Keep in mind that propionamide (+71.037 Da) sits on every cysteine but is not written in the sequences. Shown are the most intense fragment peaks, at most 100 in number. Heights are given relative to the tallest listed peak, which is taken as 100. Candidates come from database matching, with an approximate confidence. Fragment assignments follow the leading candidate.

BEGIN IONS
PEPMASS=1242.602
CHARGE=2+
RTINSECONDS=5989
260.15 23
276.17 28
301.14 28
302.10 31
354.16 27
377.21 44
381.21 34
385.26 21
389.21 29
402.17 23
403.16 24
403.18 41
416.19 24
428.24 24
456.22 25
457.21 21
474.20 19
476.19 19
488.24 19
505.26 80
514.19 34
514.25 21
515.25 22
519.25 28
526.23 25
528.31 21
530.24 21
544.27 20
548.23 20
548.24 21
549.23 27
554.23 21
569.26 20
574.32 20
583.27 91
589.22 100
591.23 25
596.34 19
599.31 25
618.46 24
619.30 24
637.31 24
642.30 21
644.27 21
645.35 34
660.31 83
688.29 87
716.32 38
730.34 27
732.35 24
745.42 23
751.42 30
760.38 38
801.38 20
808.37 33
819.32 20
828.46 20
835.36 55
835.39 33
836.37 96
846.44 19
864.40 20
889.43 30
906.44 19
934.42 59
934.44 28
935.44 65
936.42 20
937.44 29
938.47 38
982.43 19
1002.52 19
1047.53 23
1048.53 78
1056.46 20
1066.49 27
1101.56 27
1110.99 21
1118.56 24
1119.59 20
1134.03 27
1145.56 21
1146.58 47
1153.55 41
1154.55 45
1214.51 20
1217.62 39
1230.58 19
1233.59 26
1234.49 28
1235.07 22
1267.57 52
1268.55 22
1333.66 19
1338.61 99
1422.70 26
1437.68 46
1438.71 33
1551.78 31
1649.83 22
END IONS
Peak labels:
260.15: a2
302.10: int(DAD)
377.21: y3
403.16: b3
474.20: b4
488.24: y4-NH3
505.26: y4
589.22: b5
688.29: b6
732.35: y6-NH3
835.36: b7
906.44: a8
934.44: b8
1047.53: b9
1066.49: y9
1146.58: b10
1153.55: y10
1154.55: y10 isotope
1217.62: b11
1233.59: parent-H2O(2+)
1267.57: y11
1338.61: y12
1437.68: y13
1649.83: y15
Top hit: CLDADVFVLVANSESTLMQTEK - very strong
Formula: C106H174N26O38S2
Explained intensity: 32%
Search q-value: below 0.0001
Protein: Mitofusin-2 (MFN2, O95140)
Protein positions: 217-238
Measured neutral mass: 2483.189 Da

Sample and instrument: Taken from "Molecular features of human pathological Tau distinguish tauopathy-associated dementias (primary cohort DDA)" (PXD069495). In terms of species, the sample is from Homo sapiens. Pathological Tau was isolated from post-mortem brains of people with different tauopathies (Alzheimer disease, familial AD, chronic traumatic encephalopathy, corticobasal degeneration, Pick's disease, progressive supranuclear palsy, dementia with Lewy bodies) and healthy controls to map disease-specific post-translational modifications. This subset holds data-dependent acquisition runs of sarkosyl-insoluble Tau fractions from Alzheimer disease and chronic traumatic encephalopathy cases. Conditions of this sample: material: cerebral cortex; clinical group: chronic traumatic encephalopathy; extract: sarkosyl-insoluble fraction. Proteolysis was carried out with trypsin. MS instrument: timsTOF Pro.